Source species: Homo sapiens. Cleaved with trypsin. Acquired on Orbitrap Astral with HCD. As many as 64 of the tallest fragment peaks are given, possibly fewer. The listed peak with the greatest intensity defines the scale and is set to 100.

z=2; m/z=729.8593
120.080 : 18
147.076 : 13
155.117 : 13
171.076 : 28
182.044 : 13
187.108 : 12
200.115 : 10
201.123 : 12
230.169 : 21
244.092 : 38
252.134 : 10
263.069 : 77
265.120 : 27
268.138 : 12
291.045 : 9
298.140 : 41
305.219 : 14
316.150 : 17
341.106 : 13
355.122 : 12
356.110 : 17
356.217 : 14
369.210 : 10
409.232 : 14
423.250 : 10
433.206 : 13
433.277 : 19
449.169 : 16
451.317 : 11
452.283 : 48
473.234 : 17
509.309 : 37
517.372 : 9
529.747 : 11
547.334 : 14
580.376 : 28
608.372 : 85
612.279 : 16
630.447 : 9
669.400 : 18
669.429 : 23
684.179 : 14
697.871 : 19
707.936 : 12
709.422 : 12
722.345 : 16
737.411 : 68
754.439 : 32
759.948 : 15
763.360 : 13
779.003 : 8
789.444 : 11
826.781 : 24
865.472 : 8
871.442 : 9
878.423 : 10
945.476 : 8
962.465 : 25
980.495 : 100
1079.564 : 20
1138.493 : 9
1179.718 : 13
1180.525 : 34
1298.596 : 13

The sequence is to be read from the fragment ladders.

The precursor at m/z 729.8593, charge 2+, has a neutral mass of 1457.704 Da.

b ions: N-terminus first, starting mass one proton (1.007):
b1 452.283: +451.276 = F with the terminal +304.21
b2 509.309: +57.026 = G
b3 608.372: +99.063 = V
b4 737.411: +129.039 = E
b5 865.472: +128.061 = Q
b6 980.495: +115.023 = D
b7 1079.564: +99.069 = V
From: last b ion; to: whole peptide (MH+ - H2O); difference: 361.14 = residues not identified by this step

Putting the steps together: (tmtpro)-FGVEQDV{361.14}. This is not a full sequence.

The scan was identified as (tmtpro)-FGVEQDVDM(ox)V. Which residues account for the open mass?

361.14 = DM(ox)V (calculated 361.131)
Whole peptide: calculated 1457.703 Da, measured 1457.704.

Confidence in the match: 99%
Peak labels: 120.080 -> imm(F), 201.123 -> y2-CH4SO, 265.120 -> y2, 316.150 -> y3-CH4SO, 452.283 -> b1, 509.309 -> b2, 580.376 -> a3, 608.372 -> b3, 709.422 -> a4, 737.411 -> b4, 865.472 -> b5, 980.495 -> b6, 1079.564 -> b7